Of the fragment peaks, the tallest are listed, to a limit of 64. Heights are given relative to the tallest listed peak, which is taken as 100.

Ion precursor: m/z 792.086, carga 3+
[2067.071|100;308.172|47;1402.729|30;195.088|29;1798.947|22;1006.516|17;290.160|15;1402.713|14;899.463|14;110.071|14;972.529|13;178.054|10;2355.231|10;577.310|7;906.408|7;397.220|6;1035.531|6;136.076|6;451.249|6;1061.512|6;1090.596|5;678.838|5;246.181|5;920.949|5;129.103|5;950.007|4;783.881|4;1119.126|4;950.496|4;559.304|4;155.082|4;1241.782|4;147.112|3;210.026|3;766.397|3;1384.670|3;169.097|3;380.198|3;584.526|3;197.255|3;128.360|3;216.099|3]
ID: HGIPATPGIGAPGNKPELYEEVK [90%]
PTMs: none
Chemical formula: C107H168N28O33
Calculated mass: 2373.2329 Da
Explained intensity: 73%
Cleavages seen: 9 of 22
Protein's organism: Homo sapiens
Precursor neutral mass: 2373.236 Da
Annotated peaks: 2067.071 y20 | 308.172 b3 | 1402.729 y12 | 195.088 b2 | 1006.516 y8 | 290.160 b3-H2O | 899.463 y17^2 | 110.071 immonium H | 972.529 b11 | 577.310 b6 | 397.220 internal PGNK | 136.076 immonium Y | 451.249 b10^2 | 1090.596 y21^2 | 246.181 y2 | 129.103 y1-H2O | 950.007 y18^2 | 559.304 b6-H2O | 155.082 internal PG | 147.112 y1 | 169.097 internal PA

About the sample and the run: Derived from Homo sapiens. The protein sample was treated with trypsin for digestion. Spectra were acquired on LTQ Orbitrap Elite. Processing: isotope clusters collapsed and converted to charge 1; other peaks left as measured.